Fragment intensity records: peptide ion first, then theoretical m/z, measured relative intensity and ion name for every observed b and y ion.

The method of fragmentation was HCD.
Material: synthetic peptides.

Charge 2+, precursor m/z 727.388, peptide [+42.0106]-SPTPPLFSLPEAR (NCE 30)
563.816/100% (y10^2+)
1126.625/17% (y10)
1029.573/10% (y9)
246.156/5% (y2)
515.290/5% (y9^2+)
672.367/5% (y6)
819.436/5% (y7)
472.251/4% (y4)
328.150/3% (b3)
662.867/2% (y12^2+)
932.520/2% (y8)
175.119/1% (y1)
227.103/1% (b2)
585.336/1% (y5)
1227.673/1% (y11)

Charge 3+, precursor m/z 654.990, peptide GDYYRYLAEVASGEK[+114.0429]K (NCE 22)
654.843/100% (y11^2+)
662.347/77% (y5)
733.384/70% (y6)
615.793/46% (b10^2+)
1131.510/45% (b9)
566.259/43% (b9^2+)
575.315/34% (y4)
651.312/26% (b11^2+)
367.196/15% (y6^2+)
832.452/15% (y7)
416.730/14% (y7^2+)
1002.468/14% (b8)
501.738/10% (b8^2+)
694.828/10% (b12^2+)
931.431/10% (b7)
1230.579/9% (b10)
895.957/8% (y14^2+)
518.293/7% (y3)
961.495/7% (y8)
1032.532/7% (y9)
389.251/6% (y2)
147.113/5% (y1)
466.219/5% (b7^2+)
516.770/5% (y9^2+)
331.677/4% (y5^2+)
814.426/4% (y13^2+)
908.929/4% (b15^2+)
481.251/3% (y8^2+)
818.347/3% (b6)
173.056/2% (b2)

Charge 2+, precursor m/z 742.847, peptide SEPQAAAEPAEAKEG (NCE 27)
634.810/100% (y13^2+)
701.346/17% (y7)
1043.500/13% (y11)
972.463/10% (y10)
901.426/9% (y9)
333.177/5% (y3)
404.214/5% (y4)
830.389/5% (y8)
1268.612/5% (y13)
217.082/4% (b2)
513.230/4% (b5)
584.267/3% (b6)
784.347/3% (b8)
533.257/2% (y5)
655.305/2% (b7)
1171.559/2% (y12)
442.193/1% (b4)
586.283/1% (y12^2+)

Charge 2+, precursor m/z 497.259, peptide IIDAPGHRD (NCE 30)
767.343/100% (y7)
581.279/59% (y5)
652.316/35% (y6)
342.202/30% (b3)
227.175/20% (b2)
291.143/14% (y5^2+)
440.717/11% (y8^2+)
880.427/11% (y8)
326.662/7% (y6^2+)
484.226/6% (y4)
384.175/5% (y7^2+)
413.239/4% (b4)

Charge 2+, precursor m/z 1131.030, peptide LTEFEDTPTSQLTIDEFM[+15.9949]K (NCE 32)
1425.693/100% (y12)
899.418/63% (y7)
685.286/59% (y5)
344.182/43% (b3)
570.259/36% (y4)
441.217/35% (y3)
294.148/33% (y2)
1012.502/31% (y8)
798.370/28% (y6)
215.139/27% (b2)
735.320/23% (b6)
491.250/20% (b4)
1526.741/20% (y13)
620.293/19% (b5)
1227.593/19% (y10)
1641.768/19% (y14)
713.350/13% (y12^2+)
1140.561/12% (y9)
147.113/11% (y1)
1328.640/9% (y11)

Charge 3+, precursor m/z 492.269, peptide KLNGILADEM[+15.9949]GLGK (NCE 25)
526.335/100% (b5)
765.345/85% (y7)
639.419/78% (b6)
836.382/58% (y8)
650.318/29% (y6)
204.134/24% (y2)
521.275/24% (y5)
374.240/18% (y4)
413.251/18% (b4)
418.695/18% (y8^2+)
710.456/18% (b7)
383.176/14% (y7^2+)
475.237/14% (y9^2+)
356.229/9% (b3)
825.483/9% (b8)
949.466/8% (y9)
147.113/6% (y1)
320.213/4% (b6^2+)
325.663/4% (y6^2+)
317.218/3% (y3)
355.732/3% (b7^2+)
954.525/3% (b9)
477.766/2% (b9^2+)
579.795/2% (b11^2+)
1158.582/2% (b11)
560.289/1% (y11^2+)

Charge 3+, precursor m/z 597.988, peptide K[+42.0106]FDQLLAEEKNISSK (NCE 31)
737.891/100% (y13^2+)
1005.521/75% (y9)
811.425/60% (y14^2+)
674.351/34% (b5)
934.484/29% (y8)
1118.605/28% (y10)
561.267/26% (b4)
503.264/23% (y9^2+)
805.441/22% (y7)
318.181/20% (b2)
321.177/20% (y3)
548.304/18% (y5)
559.806/18% (y10^2+)
676.399/18% (y6)
234.145/16% (y2)
616.348/16% (y11^2+)
680.378/16% (y12^2+)
433.208/13% (b3)
147.113/11% (y1)
787.435/11% (b6)
394.221/10% (b6^2+)
1231.689/9% (y11)
987.515/7% (b8)
403.224/6% (y7^2+)
434.261/6% (y4)
467.746/5% (y8^2+)
679.851/5% (b11^2+)
338.703/4% (y6^2+)
858.472/4% (b7)
337.679/2% (b5^2+)
494.261/2% (b8^2+)
1116.557/1% (b9)

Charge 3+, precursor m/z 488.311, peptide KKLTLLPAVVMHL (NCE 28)
383.718/100% (y7^2+)
766.428/41% (y7)
697.497/38% (b6)
584.413/22% (b5)
598.338/15% (y5)
669.375/14% (y6)
349.252/13% (b6^2+)
269.161/11% (y2)
499.270/11% (y4)
400.201/7% (y3)
397.779/4% (b7^2+)
433.297/4% (b8^2+)
292.710/3% (b5^2+)
370.281/3% (b3)
440.260/3% (y8^2+)
471.329/3% (b4)
129.102/2% (b2^2+)
257.197/2% (b2)
482.831/2% (b9^2+)
865.587/2% (b8)

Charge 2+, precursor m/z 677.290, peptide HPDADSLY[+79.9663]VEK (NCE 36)
235.119/100% (b2)
147.113/66% (y1)
618.253/40% (y4)
1004.434/40% (y8)
1119.461/31% (y9)
1216.513/31% (y10)
276.155/30% (y2)
736.326/30% (b7)
979.356/27% (b8)
375.224/26% (y3)
818.370/25% (y6)
933.396/17% (y7)
731.338/16% (y5)
608.760/15% (y10^2+)
421.183/5% (b4)
1078.424/5% (b9)

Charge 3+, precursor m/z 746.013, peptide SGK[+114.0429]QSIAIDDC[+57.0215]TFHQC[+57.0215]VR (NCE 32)
387.199/100% (b3)
761.332/100% (y12^2+)
699.336/68% (y5)
1337.536/64% (y10)
861.390/59% (y14^2+)
562.277/51% (y4)
669.272/46% (y10^2+)
846.404/44% (y6)
725.814/35% (y11^2+)
947.452/34% (y7)
817.874/28% (y13^2+)
434.218/27% (y3)
554.245/25% (y8^2+)
611.758/25% (y9^2+)
925.420/25% (y15^2+)
1222.509/24% (y9)
175.119/21% (y1)
1107.482/21% (y8)
1450.620/20% (y11)
1521.657/20% (y12)
715.373/13% (b6)
350.171/11% (y5^2+)
515.257/11% (b4)
423.706/9% (y6^2+)
786.410/7% (b7)

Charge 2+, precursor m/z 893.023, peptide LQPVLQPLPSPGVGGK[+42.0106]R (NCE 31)
1106.632/100% (y11)
896.495/30% (y9)
438.271/24% (b4)
242.150/21% (b2)
1234.690/14% (y12)
1347.774/13% (y13)
1543.896/11% (y15)
772.451/10% (y15^2+)
551.355/7% (b5)
712.410/7% (y7)
339.203/4% (b3)
448.751/4% (y9^2+)
679.414/4% (b6)
1009.579/4% (y10)
459.267/3% (y4)
553.819/3% (y11^2+)
175.119/1% (y1)
617.849/1% (y12^2+)
799.442/1% (y8)
1446.843/1% (y14)

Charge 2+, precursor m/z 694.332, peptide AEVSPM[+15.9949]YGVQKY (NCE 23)
1001.476/100% (y8)
201.087/97% (b2)
501.242/93% (y8^2+)
1088.508/74% (y9)
594.292/64% (y10^2+)
387.187/56% (b4)
300.155/53% (b3)
544.758/47% (y9^2+)
310.176/32% (y2)
1187.577/26% (y10)
1078.487/18% (b10)
438.235/17% (y3)
950.429/13% (b9)
757.388/11% (y6)
794.339/8% (b7)
631.276/7% (b6)
603.795/6% (b11^2+)
537.303/5% (y4)
658.813/5% (y11^2+)
904.423/4% (y7)
182.081/3% (y1)
851.360/3% (b8)
484.240/1% (b5)

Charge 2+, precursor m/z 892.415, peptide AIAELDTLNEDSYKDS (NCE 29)
185.128/100% (b2)
385.208/72% (b4)
256.166/64% (b3)
1286.538/53% (y11)
349.172/44% (y3)
957.380/38% (y8)
1399.622/34% (y12)
1171.511/28% (y10)
1599.702/28% (y14)
599.267/21% (y5)
1070.464/21% (y9)
512.235/20% (y4)
1528.665/16% (y13)
714.294/15% (y6)
843.337/12% (y7)
498.292/11% (b5)
613.319/7% (b6)
221.077/5% (y2)
827.451/3% (b8)
700.315/2% (y12^2+)
800.355/1% (y14^2+)